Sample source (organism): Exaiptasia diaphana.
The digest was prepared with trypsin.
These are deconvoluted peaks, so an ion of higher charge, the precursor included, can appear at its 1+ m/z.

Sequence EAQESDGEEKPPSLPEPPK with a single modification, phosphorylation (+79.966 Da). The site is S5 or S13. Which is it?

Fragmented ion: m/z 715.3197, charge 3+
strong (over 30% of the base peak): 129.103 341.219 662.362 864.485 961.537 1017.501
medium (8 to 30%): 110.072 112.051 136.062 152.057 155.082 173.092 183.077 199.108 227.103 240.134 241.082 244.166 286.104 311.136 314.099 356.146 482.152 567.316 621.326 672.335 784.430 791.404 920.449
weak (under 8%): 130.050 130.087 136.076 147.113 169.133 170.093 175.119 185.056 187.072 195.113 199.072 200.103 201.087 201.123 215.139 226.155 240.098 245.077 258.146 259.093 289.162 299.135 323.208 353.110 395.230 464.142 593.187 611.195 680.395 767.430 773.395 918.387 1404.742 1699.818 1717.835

Agreement with y_7 at 767.430, y_8 at 864.485 and y_9 at 961.537 is found for S5 but not for S13. The modification sits at S5, so the peptide is EAQES(ph)DGEEKPPSLPEPPK.

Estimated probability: 99%
Labelled peaks:
y_9 961.537
y_3 341.219
y_1-H2O 129.103
y_8 864.485
int PPSLPE 621.326
y_5 567.316
y_2 244.166
b_3-H2O 311.136
b_2-H2O 183.077
a_2 173.092
y_1 147.113
y_3-H2O 323.208
int PPSL 395.230
y_2-H2O 226.155
y_1-NH3 130.087
y_7 767.430
y_13 1404.742
b_2 201.087
y_16-H3PO4 1717.835
y_6 680.395